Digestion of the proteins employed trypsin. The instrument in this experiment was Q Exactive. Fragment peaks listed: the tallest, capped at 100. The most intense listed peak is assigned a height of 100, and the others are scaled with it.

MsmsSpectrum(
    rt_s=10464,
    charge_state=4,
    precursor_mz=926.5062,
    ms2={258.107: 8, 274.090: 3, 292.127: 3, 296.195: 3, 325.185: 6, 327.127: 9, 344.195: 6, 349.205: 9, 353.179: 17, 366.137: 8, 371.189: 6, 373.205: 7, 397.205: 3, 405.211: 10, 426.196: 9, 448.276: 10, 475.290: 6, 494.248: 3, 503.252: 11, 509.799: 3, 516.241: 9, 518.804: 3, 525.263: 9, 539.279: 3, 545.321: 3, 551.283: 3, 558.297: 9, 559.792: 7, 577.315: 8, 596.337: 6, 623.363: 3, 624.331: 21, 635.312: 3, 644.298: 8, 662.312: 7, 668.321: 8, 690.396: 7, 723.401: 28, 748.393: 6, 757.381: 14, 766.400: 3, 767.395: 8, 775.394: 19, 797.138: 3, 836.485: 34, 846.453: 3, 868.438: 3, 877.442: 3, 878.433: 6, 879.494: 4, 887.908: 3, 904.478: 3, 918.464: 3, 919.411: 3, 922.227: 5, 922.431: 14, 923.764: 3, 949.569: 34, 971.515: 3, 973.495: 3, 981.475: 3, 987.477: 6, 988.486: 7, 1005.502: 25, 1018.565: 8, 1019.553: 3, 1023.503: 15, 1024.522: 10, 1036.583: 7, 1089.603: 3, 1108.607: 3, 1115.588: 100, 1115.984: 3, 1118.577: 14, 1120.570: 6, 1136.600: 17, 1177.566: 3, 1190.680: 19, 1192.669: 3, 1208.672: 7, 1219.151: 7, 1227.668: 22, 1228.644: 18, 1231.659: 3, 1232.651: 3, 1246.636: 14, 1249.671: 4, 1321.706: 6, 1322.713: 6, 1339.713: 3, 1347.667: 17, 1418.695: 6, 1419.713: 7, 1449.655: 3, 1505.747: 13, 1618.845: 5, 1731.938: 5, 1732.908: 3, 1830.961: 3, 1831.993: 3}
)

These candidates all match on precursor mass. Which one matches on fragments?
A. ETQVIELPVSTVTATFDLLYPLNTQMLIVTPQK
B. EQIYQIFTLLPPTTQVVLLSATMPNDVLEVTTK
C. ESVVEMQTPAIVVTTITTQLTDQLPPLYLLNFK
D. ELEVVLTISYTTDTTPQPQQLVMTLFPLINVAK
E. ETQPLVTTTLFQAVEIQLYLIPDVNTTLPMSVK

Answer: B

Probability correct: 0.99
Assignments: b2 = 258.107, internal-YQ = 292.127, internal-PND = 327.127, y3 = 349.205, b3-18 = 353.179, b3 = 371.189, internal-LSAT = 373.205, internal-PPTT = 397.205, internal-QIY = 405.211, internal-PNDV = 426.196, y4 = 448.276, internal-IFTL = 475.290, b4-18 = 516.241, internal-PPTTQ = 525.263, internal-PNDVL = 539.279, y10^2 = 558.297, y5 = 577.315, internal-PPTTQV = 624.331, b5-18 = 644.298, b5 = 662.312, internal-PNDVLE = 668.321, y6 = 690.396, b6-18 = 757.381, b6 = 775.394, y8 = 904.478, prec-17^4 = 922.227, b8-18 = 1005.502, b8 = 1023.503, y10 = 1115.588, b9-18 = 1118.577, b9 = 1136.600, y23-17^2 = 1219.151, y23^2 = 1227.668, y11-18 = 1228.644, b10-18 = 1231.659, b10-17 = 1232.651, y11 = 1246.636, b10 = 1249.671, y12 = 1347.667, y13 = 1418.695, y14 = 1505.747, y15 = 1618.845, y16 = 1731.938, y17 = 1830.961